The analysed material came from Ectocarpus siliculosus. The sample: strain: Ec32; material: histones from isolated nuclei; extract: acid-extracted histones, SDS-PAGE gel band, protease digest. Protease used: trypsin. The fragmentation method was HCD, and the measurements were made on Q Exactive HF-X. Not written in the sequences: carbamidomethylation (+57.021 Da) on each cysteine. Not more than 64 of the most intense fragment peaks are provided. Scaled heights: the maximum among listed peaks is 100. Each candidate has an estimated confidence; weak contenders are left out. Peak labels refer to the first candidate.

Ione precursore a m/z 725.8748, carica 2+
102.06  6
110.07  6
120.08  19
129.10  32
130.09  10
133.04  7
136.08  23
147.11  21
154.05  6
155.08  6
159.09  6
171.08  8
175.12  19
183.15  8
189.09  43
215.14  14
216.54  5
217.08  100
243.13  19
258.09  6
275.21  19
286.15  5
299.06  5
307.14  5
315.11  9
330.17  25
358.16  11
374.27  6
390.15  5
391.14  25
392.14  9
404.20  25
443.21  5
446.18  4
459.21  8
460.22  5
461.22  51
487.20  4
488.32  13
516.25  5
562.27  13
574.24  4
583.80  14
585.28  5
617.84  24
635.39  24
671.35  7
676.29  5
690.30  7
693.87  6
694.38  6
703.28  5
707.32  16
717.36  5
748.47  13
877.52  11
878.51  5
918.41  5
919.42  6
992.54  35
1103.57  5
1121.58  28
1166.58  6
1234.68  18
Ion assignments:
147.11,y1 +K
275.21,y2 +K
374.27,y3 +V
488.32,y4 +N
635.39,y5 +F
748.47,y6 +I
877.52,y7 +E
992.54,y8 +D
1121.58,y9 +E
1234.68,y10 +L
617.84,y10^2
217.08,b2 +SE
330.17,b3 +L
459.21,b4 +E
574.24,b5 +D
703.28,b6 +E
129.10,y1-18
130.09,y1-17
1103.57,y9-18
189.09,a2
717.36,precursor-17^2
215.14,internal EL-28
243.13,internal EL
358.16,internal LED
487.20,internal ELED
102.06,imm E
120.08,imm F
Proposed peptide: SELEDEIFNVKK - almost certain
PTMs: none | Elemental formula: C64H103N15O23 | Theoretical neutral mass: 1449.7351 Da | Bonds covered: 10 of 11 | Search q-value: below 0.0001 | Protein: Large ribosomal subunit protein uL29c (rpl29, D1J744) | Location: 15-26 | Neutral mass: 1449.735 Da | Order not shown by the fragments: S1-E2